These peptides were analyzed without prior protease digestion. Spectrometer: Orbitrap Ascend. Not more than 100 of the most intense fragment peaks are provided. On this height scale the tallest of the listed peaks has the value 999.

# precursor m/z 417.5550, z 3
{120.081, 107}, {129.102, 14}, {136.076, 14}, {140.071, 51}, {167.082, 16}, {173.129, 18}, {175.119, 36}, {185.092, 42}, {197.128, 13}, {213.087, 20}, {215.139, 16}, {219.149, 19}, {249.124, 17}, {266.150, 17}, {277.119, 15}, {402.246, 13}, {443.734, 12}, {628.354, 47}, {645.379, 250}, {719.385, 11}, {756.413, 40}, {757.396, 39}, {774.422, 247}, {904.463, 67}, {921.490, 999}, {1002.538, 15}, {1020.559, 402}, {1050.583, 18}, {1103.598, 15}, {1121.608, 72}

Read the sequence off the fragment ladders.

The precursor at m/z 417.5550 with charge 3+ has a neutral mass of 1249.643 Da.

y ladder as read from the C-terminus, with water plus a proton (19.018) as the base:
y1 175.119: +156.101 = R
y3 402.246: +227.127 = a gap that could be A + R, or L/I + N, or Q + V
y5 645.379: +243.133 = a gap that could be D + K, or R + S
y6 774.422: +129.043 = E
y7 921.490: +147.068 = F
y8 1020.559: +99.069 = V
y9 1121.608: +101.049 = T
Mass difference, last y ion to MH+: 129.04 = E

What the steps support is ETVFE[243.133 Da][227.127 Da]R; they leave the rest open.

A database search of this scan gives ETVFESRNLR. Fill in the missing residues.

- SR: calculated 243.133, observed 243.133
- NL: calculated 227.127, observed 227.127
The whole peptide comes to 1249.641 Da, against 1249.643 measured.

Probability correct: 0.99
Peak assignments: 175.119 is y_1 +R | 402.246 is y_3 +NL | 645.379 is y_5 +SR | 774.422 is y_6 +E | 921.490 is y_7 +F | 1020.559 is y_8 +V | 1121.608 is y_9 +T | 628.354 is y_5-NH3 | 756.413 is y_6-H2O | 757.396 is y_6-NH3 | 904.463 is y_7-NH3 | 1103.598 is y_9-H2O | 213.087 is b_2-H2O | 249.124 is int(FE-CO) | 277.119 is int(FE) | 120.081 is immonium F